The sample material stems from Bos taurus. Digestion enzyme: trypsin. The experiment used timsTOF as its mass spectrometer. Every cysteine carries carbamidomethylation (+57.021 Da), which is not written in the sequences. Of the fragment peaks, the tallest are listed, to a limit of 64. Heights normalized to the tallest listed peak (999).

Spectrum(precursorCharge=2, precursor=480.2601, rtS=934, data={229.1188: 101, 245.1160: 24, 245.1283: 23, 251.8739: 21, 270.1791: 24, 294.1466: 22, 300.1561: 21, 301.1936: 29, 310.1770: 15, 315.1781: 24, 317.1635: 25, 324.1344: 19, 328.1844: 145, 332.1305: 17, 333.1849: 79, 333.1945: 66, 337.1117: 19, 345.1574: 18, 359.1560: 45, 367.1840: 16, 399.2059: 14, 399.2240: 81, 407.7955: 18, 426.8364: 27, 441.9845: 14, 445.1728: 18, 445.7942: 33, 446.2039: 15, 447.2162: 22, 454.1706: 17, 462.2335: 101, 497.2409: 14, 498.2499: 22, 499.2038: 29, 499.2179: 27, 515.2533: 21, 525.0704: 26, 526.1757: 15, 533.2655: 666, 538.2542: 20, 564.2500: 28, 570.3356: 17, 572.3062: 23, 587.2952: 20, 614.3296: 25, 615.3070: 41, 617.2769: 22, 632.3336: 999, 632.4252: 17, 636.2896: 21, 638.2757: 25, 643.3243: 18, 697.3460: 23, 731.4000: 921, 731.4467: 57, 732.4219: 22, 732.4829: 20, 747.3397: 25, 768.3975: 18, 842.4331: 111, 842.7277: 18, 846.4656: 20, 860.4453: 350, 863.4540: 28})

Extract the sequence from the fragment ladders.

The neutral mass is 958.506 Da for the 2+ precursor at m/z 480.2601.

For the y series, read from the C-terminus and start from water plus a proton (19.018):
y 333.1849: +314.1671 = a gap that could be K + W
y 462.2335: +129.0486 = E
y 533.2655: +71.0320 = A
y 632.3336: +99.0681 = V
y 731.4000: +99.0664 = V
y 860.4453: +129.0453 = E
Gap between the last y ion and the whole peptide (MH+): 99.07 = V

b ions in order from the N-terminus, measured from a proton (1.007):
b2 229.1188: +228.1115 = a gap that could be D + L/I, or E + V, or M + P
b3 328.1844: +99.0656 = V

Partial sequence: VEVVAE{314.1671}.

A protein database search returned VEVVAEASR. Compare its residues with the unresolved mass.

314.1671 = ASR (calculated 314.170)
The peptide's calculated mass is 958.508 Da.

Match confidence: secure, 99%
Explained peaks:
y6+ 632.3336
y7+ 731.4000
y5+ 533.2655
y8+ 860.4453
b3+ 328.1844
y8-H2O+ 842.4331
y4+ 462.2335
b2+ 229.1188
internal-EVVA 399.2240
y3+ 333.1849
internal-AEAS 359.1560
y6-NH3+ 615.3070
y6-H2O+ 614.3296
internal-VVA 270.1791
y3-H2O+ 315.1781
y2-NH3+ 245.1283
y5-H2O+ 515.2533
internal-VAE 300.1561
b3-H2O+ 310.1770